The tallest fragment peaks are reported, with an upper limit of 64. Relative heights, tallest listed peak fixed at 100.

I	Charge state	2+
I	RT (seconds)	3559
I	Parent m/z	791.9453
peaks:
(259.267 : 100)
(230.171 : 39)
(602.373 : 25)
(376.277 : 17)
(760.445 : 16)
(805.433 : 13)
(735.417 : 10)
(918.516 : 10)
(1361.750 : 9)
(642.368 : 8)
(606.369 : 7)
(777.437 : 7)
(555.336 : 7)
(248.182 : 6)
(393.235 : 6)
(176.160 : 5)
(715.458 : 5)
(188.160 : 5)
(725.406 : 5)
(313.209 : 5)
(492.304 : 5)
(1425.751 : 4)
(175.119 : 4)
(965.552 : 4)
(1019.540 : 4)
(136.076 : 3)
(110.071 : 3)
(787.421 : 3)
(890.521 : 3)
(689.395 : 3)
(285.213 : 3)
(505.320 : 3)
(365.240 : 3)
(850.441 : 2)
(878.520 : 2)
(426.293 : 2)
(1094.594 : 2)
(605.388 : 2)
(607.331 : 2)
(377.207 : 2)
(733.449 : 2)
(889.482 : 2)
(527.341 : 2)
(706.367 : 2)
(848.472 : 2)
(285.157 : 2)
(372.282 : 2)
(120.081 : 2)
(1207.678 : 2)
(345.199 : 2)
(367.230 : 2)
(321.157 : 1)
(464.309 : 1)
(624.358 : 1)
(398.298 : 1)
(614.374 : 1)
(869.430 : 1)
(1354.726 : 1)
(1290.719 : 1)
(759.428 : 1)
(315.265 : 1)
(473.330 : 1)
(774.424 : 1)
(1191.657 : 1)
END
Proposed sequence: (+229.16)-YVIQN(+0.98)GNIIYR (85%)
Mods: a TMT 6/10/11-plex tag on the N-terminus and deamidation on N5 | Formula: C70[13C]4H116N17[15N]O20 | Theoretical neutral mass: 1581.8718 Da | Precursor mass error: +2.7 ppm | Bonds covered: 7 of 10 | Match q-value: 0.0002 | Protein match: Uncharacterized protein YcnL (ycnL, P94434) | Taxon: Bacillus subtilis | Measured neutral mass: 1581.876 Da | Order not shown by the fragments: G6-N7, I8-Y10
Annotated peaks: {"136.076": "Y immonium", "175.119": "y1", "230.171": "cleaved tag", "321.157": "y2-NH3", "365.240": "a1", "393.235": "b1", "464.309": "a2", "492.304": "b2", "605.388": "b3", "733.449": "b4", "735.417": "y6", "848.472": "b5", "850.441": "y7", "1019.540": "b7"}

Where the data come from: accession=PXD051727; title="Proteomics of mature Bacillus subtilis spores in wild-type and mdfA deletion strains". Taxonomy: Bacillus subtilis PY79. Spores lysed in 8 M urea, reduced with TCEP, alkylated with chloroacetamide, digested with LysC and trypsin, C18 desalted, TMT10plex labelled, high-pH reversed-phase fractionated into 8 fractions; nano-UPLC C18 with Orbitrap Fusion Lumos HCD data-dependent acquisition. Sample conditions: strain: PY79; material: mature spores; extract: high pH reversed-phase peptide fraction; fraction: 4. The peptides result from digestion with trypsin.